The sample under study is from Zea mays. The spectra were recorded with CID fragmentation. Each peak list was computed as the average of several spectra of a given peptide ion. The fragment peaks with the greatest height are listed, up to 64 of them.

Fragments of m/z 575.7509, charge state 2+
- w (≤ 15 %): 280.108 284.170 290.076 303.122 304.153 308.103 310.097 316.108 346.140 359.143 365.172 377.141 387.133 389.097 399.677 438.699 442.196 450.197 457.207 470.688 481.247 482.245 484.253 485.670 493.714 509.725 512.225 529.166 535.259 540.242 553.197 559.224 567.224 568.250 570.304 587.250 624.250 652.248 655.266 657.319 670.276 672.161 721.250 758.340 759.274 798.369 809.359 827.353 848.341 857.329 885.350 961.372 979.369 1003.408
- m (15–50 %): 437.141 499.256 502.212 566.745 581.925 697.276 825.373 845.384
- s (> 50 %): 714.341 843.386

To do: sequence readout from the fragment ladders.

Precursor m/z 575.7509 at 2+ works out to 1149.487 Da neutral mass.

From a start of water plus a proton (19.018), the y ions read from the C-terminal end:
y2 284.170: +265.152 = a gap consistent with H + K
y4 499.256: +215.086 = a gap consistent with N + T, or Q + S
y5 570.304: +71.048 = A
y6 657.319: +87.015 = S
y7 714.341: +57.022 = G
y8 843.386: +129.045 = E
y? 1003.408: +160.022 = a gap consistent with C + G
Between the last y ion and the whole peptide (MH+): 147.09 = F

b-ion ladder, read starting at the N-terminus, from a single proton (1.007):
b? 308.103: +307.096 = a gap of unknown composition
b? 437.141: +129.038 = E
b? 652.248: +215.107 = a gap consistent with K + S, or N + T, or Q + S

Putting the steps together: F[gap 160.022]EGSA[gap 215.086][gap 265.152]. This is not a full sequence.

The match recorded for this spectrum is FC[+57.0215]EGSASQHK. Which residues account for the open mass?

C[+57.0215] weighs 160.031, for the gap of 160.022.
SQ weighs 215.091, for the gap of 215.086.
HK weighs 265.154, for the gap of 265.152.
The whole peptide comes to 1149.487 Da, against 1149.487 measured.

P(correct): 99%
Labelled peaks: y2 +HK (284.170); y4 +SQ (499.256); y5 +A (570.304); y6 +S (657.319); y7 +G (714.341); y8 +E (843.386); y9 +C[+57.0215] (1003.408); y9^2 (502.212); b2 +FC[+57.0215] (308.103); b3 +E (437.141); b6 +GSA (652.248); y4-H2O (481.247); y4-NH3 (482.245); y8-H2O (825.373); y9-NH3^2 (493.714); b7-H2O (721.250); a2 (280.108); parent-H2O^2 (566.745); parent-NH3^2 (567.224); int(C[+57.0215]E) (290.076); int(GSAS) (303.122)